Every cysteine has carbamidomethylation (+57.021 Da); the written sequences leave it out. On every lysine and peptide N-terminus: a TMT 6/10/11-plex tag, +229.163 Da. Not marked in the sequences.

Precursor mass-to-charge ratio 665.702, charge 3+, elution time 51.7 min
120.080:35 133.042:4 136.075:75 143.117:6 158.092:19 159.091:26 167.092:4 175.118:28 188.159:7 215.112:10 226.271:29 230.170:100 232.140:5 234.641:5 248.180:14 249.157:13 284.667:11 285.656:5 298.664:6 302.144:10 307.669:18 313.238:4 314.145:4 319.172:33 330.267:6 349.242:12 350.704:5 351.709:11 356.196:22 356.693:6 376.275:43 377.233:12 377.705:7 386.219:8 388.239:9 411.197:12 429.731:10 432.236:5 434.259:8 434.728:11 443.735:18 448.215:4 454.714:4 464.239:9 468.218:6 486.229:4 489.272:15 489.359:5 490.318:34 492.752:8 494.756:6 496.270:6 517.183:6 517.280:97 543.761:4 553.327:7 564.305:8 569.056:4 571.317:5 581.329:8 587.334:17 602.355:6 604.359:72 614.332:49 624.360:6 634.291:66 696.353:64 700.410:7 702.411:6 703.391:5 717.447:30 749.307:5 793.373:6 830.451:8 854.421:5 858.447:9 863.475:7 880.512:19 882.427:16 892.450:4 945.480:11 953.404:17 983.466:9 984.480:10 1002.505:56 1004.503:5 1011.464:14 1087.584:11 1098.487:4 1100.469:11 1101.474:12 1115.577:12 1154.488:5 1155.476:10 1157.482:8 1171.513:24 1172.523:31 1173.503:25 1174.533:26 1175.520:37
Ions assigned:
mz,ion
120.080,imm(F)
136.075,imm(Y)
230.170,cleaved tag
376.275,y1
388.239,b2
432.236,y5-NH3²⁺
486.229,internal-PPFSG
490.318,y2
517.280,b3
587.334,y3-NH3
604.359,y3
614.332,b4
700.410,y4-NH3
717.447,y4
858.447,b6
863.475,y5-NH3
880.512,y5
945.480,b7
984.480,b8-H2O
1002.505,b8
1115.577,b9
Ranking:
1. GTEPPFSGIYLNNK (99%)
Formula: C86[13C]8H145N19[15N]2O26
Calculated monoisotopic mass: 1994.0879 Da
Intensity explained: 42%
Cleavages seen: 11 of 13
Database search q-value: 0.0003
Protein's organism: Homo sapiens
Precursor neutral mass: 1994.084 Da
Order not fixed by the main ion series: G1-T2, P5-F6

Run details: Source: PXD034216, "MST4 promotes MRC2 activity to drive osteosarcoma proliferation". Derived from Homo sapiens. Sample details: strain: SaOS-2; material: osteosarcoma cells; tmt mix: MST4 overexpression and empty vector control, three replicates each. Digestion protease: trypsin. The instrument in this experiment was Orbitrap Fusion; ions were fragmented by HCD.